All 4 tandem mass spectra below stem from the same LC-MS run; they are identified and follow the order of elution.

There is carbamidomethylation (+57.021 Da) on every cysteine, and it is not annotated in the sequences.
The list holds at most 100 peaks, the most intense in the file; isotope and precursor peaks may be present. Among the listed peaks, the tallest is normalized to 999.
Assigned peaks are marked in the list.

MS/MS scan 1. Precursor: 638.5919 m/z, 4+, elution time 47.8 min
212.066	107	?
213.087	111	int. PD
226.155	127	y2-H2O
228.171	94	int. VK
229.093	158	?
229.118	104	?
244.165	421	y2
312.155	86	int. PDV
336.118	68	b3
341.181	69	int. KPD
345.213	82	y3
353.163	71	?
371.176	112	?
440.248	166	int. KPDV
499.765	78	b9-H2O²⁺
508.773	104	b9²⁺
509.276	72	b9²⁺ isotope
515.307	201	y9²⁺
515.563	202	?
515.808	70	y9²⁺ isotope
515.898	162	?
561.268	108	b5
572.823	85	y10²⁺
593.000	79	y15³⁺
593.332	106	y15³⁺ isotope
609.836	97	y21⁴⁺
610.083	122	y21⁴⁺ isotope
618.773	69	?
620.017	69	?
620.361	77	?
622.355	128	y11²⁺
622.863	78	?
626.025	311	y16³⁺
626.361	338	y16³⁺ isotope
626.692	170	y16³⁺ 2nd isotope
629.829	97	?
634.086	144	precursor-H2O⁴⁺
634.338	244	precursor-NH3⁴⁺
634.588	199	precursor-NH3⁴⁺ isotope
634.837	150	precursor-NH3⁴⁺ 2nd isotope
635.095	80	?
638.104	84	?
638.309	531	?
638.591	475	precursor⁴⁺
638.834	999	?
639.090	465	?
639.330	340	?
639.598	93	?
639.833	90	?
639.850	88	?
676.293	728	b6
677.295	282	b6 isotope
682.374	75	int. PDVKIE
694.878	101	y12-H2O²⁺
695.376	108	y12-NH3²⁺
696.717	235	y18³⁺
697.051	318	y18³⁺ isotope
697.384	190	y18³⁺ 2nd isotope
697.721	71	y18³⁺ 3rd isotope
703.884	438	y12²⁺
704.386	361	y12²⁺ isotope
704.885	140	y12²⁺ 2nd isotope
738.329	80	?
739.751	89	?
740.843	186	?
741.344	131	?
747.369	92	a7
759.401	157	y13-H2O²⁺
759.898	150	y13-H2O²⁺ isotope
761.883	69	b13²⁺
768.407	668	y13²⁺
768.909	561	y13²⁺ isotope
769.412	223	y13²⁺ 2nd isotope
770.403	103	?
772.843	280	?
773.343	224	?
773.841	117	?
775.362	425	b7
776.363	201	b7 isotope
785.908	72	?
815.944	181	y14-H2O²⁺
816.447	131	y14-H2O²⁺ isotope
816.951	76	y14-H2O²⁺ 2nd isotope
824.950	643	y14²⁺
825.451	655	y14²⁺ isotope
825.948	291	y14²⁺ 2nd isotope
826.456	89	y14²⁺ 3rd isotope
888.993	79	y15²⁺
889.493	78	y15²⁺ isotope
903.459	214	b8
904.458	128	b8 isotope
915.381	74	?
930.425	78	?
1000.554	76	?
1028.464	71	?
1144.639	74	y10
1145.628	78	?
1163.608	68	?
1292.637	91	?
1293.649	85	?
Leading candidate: DGYKPDVKIEYVDETGRKLTPK 99%
Precursor error: +2.2 ppm; Intensity explained: 68%; Bonds covered: 14 of 21; Measured neutral mass: 2550.338 Da

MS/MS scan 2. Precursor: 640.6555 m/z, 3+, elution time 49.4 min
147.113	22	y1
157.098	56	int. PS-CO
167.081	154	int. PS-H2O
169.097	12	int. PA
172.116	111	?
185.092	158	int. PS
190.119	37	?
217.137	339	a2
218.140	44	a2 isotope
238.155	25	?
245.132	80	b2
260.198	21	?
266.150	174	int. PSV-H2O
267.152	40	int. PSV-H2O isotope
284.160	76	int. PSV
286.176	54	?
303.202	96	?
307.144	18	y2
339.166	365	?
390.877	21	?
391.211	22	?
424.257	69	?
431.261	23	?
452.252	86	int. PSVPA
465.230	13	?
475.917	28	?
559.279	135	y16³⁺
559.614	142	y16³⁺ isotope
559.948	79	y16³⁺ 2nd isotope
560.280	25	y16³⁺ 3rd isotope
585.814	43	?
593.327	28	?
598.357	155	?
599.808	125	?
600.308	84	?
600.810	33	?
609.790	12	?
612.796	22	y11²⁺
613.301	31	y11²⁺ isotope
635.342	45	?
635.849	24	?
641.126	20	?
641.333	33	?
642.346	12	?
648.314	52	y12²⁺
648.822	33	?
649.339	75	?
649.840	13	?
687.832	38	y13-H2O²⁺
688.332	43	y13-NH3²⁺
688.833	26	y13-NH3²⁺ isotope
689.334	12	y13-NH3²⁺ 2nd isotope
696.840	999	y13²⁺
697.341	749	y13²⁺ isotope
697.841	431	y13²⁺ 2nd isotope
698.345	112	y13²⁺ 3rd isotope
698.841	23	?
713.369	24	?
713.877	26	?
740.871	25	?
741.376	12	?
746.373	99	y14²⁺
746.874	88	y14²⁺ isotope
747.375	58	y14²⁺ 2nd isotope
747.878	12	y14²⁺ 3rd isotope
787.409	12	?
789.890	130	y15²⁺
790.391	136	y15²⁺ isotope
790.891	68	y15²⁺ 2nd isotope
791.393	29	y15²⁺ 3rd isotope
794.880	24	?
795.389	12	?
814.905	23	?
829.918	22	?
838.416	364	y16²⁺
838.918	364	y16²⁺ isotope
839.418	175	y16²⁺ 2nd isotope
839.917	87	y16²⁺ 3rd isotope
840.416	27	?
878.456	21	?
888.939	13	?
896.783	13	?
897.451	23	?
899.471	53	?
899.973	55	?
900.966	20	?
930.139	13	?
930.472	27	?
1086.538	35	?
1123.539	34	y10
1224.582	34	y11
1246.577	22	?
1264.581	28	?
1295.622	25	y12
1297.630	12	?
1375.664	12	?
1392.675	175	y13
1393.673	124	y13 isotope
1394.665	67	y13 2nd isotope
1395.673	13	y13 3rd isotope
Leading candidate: MLPSVPATAVRVSCSGCK 99%
Precursor error: +1.0 ppm; Intensity explained: 74%; Bonds covered: 9 of 17; Measured neutral mass: 1918.945 Da

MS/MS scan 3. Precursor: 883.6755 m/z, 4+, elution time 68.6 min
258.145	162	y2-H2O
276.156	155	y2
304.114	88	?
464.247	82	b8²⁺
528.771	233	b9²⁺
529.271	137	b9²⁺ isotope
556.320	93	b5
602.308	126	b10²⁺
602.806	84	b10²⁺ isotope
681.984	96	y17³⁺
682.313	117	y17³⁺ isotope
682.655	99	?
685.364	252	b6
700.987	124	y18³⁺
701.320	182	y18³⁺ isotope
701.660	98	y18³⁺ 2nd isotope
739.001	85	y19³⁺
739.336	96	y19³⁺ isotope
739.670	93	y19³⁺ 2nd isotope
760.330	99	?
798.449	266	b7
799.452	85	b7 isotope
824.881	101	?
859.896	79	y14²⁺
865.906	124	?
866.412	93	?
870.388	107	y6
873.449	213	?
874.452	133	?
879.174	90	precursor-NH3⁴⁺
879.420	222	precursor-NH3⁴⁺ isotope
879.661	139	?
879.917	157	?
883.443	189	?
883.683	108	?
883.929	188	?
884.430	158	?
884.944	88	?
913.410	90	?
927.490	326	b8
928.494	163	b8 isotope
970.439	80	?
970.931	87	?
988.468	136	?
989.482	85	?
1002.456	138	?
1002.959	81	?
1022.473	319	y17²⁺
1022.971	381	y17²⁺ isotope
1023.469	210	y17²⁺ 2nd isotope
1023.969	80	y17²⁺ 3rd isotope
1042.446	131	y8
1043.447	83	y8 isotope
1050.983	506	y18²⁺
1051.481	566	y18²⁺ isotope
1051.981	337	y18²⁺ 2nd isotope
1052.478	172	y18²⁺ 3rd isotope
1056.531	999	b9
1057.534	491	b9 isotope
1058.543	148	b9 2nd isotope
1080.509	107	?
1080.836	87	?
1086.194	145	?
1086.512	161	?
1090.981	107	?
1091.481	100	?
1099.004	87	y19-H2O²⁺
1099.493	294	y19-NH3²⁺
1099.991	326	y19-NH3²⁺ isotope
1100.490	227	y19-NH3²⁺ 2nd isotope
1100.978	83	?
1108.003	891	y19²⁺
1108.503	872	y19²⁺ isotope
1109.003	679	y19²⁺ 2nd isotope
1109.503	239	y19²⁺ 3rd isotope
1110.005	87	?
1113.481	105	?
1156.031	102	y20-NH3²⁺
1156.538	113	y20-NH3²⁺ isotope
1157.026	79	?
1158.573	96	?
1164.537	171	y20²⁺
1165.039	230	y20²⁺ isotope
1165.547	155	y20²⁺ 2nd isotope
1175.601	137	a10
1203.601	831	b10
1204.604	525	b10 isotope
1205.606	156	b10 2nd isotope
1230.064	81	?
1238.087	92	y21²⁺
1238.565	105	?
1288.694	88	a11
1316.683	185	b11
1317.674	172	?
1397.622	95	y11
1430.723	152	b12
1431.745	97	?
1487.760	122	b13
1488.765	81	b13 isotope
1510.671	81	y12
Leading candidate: TNRLAELEEFINGPNNAHIQQVGDRCYDEK with an M+1 precursor 90%
Intensity explained: 78%; Bonds covered: 15 of 29; Measured neutral mass: 3530.673 Da (M+1 peak)

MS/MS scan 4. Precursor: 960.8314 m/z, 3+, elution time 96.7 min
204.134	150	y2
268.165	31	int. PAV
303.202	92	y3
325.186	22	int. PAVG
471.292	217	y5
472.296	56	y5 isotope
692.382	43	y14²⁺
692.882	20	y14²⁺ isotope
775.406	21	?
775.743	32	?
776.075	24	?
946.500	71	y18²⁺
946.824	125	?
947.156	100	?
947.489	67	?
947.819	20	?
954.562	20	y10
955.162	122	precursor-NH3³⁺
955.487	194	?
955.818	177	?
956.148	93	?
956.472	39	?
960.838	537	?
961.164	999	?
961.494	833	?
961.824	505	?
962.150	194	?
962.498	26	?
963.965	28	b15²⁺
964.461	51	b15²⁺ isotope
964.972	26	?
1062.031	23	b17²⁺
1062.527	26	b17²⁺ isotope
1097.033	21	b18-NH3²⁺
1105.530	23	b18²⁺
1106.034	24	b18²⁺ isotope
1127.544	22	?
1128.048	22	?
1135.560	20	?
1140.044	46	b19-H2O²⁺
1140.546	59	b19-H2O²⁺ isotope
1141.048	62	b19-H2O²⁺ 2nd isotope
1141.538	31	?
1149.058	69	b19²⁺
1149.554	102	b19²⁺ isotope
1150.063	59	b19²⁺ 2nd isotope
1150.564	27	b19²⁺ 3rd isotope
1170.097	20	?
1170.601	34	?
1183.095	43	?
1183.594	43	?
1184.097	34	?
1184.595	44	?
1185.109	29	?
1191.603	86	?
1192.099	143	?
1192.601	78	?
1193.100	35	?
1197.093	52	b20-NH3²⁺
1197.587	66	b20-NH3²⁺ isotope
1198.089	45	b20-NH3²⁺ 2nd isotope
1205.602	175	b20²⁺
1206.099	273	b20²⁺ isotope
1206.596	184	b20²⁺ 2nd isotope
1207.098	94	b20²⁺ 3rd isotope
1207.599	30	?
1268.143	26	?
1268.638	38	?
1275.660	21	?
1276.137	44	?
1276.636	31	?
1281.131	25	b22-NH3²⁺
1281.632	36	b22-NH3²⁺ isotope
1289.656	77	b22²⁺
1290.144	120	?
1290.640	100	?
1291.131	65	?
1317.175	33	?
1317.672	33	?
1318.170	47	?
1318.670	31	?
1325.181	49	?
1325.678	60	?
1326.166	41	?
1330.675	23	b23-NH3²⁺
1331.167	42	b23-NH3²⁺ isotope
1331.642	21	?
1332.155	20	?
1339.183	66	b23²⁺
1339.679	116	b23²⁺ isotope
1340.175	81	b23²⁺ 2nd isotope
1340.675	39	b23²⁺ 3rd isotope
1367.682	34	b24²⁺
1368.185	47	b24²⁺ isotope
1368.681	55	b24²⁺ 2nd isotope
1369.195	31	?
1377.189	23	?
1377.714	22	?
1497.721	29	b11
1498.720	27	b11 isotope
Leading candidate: (carb)-LWVDRYLTFMEERGSPVSSLPAVGK 99%
Precursor error: +2.9 ppm; Intensity explained: 35%; Bonds covered: 10 of 24; Measured neutral mass: 2879.472 Da

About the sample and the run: This one is from Homo sapiens. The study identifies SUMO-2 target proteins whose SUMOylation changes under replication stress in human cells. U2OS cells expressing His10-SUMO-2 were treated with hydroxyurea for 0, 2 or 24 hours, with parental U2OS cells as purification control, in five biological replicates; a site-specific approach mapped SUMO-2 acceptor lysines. Proteins were proteolysed with trypsin. The fragmentation method was HCD.